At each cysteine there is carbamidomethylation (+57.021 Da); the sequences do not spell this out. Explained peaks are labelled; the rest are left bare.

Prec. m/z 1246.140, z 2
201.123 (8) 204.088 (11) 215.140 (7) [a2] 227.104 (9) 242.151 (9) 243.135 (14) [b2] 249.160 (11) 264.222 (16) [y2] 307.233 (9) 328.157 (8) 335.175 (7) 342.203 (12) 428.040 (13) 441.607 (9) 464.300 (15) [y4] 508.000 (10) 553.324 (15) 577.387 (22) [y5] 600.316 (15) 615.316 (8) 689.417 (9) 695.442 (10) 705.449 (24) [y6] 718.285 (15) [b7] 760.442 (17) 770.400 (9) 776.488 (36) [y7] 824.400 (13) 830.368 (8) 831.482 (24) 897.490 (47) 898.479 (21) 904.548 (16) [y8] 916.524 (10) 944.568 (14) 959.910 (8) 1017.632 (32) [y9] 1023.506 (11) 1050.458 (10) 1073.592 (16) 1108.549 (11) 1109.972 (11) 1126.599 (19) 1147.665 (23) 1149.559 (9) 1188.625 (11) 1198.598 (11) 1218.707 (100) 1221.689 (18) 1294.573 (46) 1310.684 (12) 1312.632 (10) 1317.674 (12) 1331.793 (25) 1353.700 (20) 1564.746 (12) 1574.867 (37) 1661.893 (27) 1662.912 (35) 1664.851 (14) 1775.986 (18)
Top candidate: LEGDSTDLSDQIAELQAQIAELK[Label:2H(4)] (confidence 0.90)
PTMs: a SILAC label on K23; Calculated mass: 2490.2639 Da; Bond coverage: 9 of 22; From protein: Myosin-9 (MYH9, P35579); Position in protein: 1053-1075; Species: Homo sapiens; Residues whose order the peaks leave open: L1-E2, G3-D7, L8-E14, A20-E21, L22-K23

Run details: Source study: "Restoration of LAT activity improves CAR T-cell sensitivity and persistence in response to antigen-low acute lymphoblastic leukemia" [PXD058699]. The sample material stems from Homo sapiens. Proteolysis was carried out with trypsin. The mass spectrometer was Q Exactive HF-X. Fragment peaks have been charge-reduced to 1+ wherever their charge could be determined.